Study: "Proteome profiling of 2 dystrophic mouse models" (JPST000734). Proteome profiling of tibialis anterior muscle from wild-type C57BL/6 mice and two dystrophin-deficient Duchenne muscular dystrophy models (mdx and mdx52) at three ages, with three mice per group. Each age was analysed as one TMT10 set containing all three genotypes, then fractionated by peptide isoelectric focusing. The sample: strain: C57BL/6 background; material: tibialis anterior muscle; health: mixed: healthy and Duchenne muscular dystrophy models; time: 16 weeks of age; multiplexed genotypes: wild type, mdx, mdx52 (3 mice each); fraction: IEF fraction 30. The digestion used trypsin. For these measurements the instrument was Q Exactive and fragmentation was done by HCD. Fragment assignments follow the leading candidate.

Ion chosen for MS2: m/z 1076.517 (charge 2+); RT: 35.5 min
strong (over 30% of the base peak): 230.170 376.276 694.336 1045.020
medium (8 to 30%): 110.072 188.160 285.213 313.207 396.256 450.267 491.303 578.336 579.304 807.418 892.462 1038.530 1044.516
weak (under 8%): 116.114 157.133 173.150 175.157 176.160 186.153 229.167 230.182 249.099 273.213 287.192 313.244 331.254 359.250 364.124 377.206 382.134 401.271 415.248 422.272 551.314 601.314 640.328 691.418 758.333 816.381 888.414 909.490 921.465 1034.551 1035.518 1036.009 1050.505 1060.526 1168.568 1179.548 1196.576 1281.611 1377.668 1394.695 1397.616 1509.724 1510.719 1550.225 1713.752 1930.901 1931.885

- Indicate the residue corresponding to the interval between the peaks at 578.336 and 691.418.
  That is a gap of 113.082, so it matches leucine or isoleucine (L/I) (residue mass 113.084).

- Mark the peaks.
  376.276 is y1 +K[+229.1629] | 491.303 is y2 +D | 578.336 is y3 +S | 691.418 is y4 +I | 909.490 is y5 +W[+31.9898] | 1038.530 is y6 +E | 1281.611 is y8 +NE | 1394.695 is y9 +I | 1509.724 is y10 +D | 888.414 is y12 2+ +HE | 377.206 is b1 +[+229.1629]-M[+15.9949] | 758.333 is b4 +HED | 359.250 is y1-NH3 | 892.462 is y5-NH3 | 1377.668 is y9-NH3 | 450.267 is b2-CH4SO | 694.336 is b4-CH4SO | 807.418 is b5-CH4SO | 921.465 is b6-CH4SO | 1050.505 is b7-CH4SO | 1179.548 is b8-CH4SO | 1397.616 is b9-CH4SO | 1044.516 is precursor-CH4SO 2+ | 364.124 is int(HED-H2O) | 382.134 is int(HED) | 110.072 is Imm-H | 230.170 is tag ion | 1045.020 is precursor-CH4SO 2+ M+1 | 1510.719 is y10 M+1

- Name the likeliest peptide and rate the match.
  [+229.1629]-M[+15.9949]HEDINEEW[+31.9898]ISDK[+229.1629] (prob. 90%)

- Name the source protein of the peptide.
  NADH-ubiquinone oxidoreductase 75 kDa subunit, mitochondrial (Ndufs1, Q91VD9), residues 277 to 289.